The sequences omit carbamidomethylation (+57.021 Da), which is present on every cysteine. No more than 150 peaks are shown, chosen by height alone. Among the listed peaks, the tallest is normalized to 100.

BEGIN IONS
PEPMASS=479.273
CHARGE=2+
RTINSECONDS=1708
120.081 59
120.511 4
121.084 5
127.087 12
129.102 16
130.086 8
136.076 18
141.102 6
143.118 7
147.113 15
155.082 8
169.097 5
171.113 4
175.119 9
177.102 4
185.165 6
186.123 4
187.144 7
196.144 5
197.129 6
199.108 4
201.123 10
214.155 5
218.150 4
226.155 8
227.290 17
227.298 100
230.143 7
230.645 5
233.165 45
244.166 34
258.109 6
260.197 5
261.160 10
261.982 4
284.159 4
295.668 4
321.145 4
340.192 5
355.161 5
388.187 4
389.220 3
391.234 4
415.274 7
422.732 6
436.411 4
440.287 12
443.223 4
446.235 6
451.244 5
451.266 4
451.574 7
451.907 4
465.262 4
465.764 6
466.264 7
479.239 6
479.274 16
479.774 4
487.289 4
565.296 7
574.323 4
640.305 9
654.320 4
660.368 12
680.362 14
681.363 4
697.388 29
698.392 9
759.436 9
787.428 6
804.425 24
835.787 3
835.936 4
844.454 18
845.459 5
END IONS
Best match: LFQEPVPK
How sure: secure
Modifications: none
Share of listed intensity explained: 43%
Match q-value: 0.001
Peak identities: y1 = 147.113, y2 = 244.166, y4 = 440.287, y6 = 697.388, y7 = 844.454, y7^2 = 422.732, b2 = 261.160, b3 = 389.220, y1-H2O = 129.102, y1-NH3 = 130.086, y2-H2O = 226.155, y6-NH3 = 680.362, y6-H2O^2 = 340.192, a2 = 233.165, p^2 = 479.274, int QEP = 355.161, immonium F = 120.081, immonium F iso1 = 121.084, p^2 iso1 = 479.774, y6-NH3 iso1 = 681.363, y6 iso1 = 698.392, y7 iso1 = 845.459

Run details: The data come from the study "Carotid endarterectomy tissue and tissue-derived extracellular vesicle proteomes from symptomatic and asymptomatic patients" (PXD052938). Material from Homo sapiens was analysed. Cleavage enzyme: trypsin. Instrument = Orbitrap Exploris 480; fragmentation = HCD.